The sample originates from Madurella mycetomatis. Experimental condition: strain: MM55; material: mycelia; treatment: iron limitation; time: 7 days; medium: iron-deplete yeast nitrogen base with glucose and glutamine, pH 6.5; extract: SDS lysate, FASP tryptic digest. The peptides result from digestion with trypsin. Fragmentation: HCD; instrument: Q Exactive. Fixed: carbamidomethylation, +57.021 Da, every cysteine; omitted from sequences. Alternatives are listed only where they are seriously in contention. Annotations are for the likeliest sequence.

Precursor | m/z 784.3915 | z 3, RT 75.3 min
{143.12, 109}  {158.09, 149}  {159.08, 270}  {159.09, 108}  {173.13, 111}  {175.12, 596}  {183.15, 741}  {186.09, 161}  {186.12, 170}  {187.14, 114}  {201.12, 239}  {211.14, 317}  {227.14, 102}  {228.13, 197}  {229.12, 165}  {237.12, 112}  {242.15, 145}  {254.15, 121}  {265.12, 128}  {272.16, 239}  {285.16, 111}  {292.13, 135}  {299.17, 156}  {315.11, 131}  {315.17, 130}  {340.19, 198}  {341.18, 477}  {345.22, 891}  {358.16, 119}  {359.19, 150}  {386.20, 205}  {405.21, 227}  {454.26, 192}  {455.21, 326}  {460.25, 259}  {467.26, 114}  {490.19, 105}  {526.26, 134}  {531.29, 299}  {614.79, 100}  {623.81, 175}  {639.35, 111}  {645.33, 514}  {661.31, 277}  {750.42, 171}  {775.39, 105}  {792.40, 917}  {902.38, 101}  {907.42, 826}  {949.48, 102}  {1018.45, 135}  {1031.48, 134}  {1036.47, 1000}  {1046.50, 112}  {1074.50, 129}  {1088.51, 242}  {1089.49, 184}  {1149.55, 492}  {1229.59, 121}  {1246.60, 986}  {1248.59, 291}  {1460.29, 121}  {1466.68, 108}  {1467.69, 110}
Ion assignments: 175.12 -> y(1), 345.22 -> y(3), 460.25 -> y(4), 531.29 -> y(5), 645.33 -> y(6), 792.40 -> y(7), 907.42 -> y(8), 1036.47 -> y(9), 1149.55 -> y(10), 1246.60 -> y(11), 623.81 -> y(11)++, 1466.68 -> y(13), 159.08 -> b(2), 272.16 -> b(3), 359.19 -> b(4), 158.09 -> y(1)-NH3, 1018.45 -> y(9)-H2O, 254.15 -> b(3)-H2O, 341.18 -> b(4)-H2O, 454.26 -> b(5)-H2O, 639.35 -> b(7)-H2O, 173.13 -> int LS-CO, 183.15 -> int PL-CO, 186.09 -> int NA, 201.12 -> int LS, 211.14 -> int PL, 228.13 -> int IN, 229.12 -> int VE, 285.16 -> int NAV, 299.17 -> int INA, 315.17 -> int SIN, 340.19 -> int PLE, 358.16 -> int LED, 386.20 -> int SINA, 455.21 -> int PLED, 1467.69 -> y(13) iso1
Best match: SALSINAVEGYPLEDFNADAVR (secure)
Modified residues: none; Formula: C103H159N27O36; Mass error: +3.6 ppm; Intensity explained: 75%; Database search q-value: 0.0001; Source protein: ATP synthase subunit delta, mitochondrial (MMYC01_207067, A0A175VXY0); Location: 107-128; Protein's organism: Madurella mycetomatis; Precursor neutral mass: 2350.153 Da; Residues the ladder does not order: S1-A2, I5-E9, G10-Y11, A20-V21